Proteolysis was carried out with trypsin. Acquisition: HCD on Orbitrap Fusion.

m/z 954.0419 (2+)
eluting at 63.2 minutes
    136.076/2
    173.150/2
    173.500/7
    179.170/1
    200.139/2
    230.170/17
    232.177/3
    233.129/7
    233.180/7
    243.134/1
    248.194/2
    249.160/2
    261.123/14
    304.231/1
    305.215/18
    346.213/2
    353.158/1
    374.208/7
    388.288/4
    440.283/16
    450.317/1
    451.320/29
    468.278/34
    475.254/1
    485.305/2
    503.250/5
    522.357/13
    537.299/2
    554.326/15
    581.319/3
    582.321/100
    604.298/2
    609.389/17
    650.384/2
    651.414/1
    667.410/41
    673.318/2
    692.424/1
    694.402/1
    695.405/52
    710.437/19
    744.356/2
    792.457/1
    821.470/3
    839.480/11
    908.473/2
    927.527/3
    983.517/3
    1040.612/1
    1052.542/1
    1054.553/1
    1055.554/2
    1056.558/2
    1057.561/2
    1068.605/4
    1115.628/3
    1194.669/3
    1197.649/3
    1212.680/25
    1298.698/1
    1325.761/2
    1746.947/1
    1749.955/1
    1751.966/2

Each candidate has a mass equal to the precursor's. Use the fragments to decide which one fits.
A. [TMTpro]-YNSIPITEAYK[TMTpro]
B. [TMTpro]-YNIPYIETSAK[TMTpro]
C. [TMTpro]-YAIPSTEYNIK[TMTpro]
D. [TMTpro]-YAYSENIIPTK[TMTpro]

Final answer: B, [TMTpro]-YNIPYIETSAK[TMTpro]. Matches (b and y ions) = 4 for A, 15 for B, 2 for C and 2 for D.

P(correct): 0.99
Fragment assignments: 136.076 immonium Y; 233.129 PY-28 internal; 243.134 IE internal; 261.123 PY internal; 305.215 tag ion; 374.208 IPY internal; 440.283 a1; 451.320 y1; 468.278 b1; 503.250 PYIE internal; 522.357 y2; 554.326 a2; 582.321 b2; 604.298 PYIET internal; 609.389 y3; 667.410 a3; 692.424 y4-18; 695.405 b3; 710.437 y4; 792.457 b4; 821.470 y5-18; 839.480 y5; 1040.612 a6; 1068.605 b6; 1115.628 y7; 1194.669 y8-18; 1197.649 b7; 1212.680 y8; 1298.698 b8; 1325.761 y9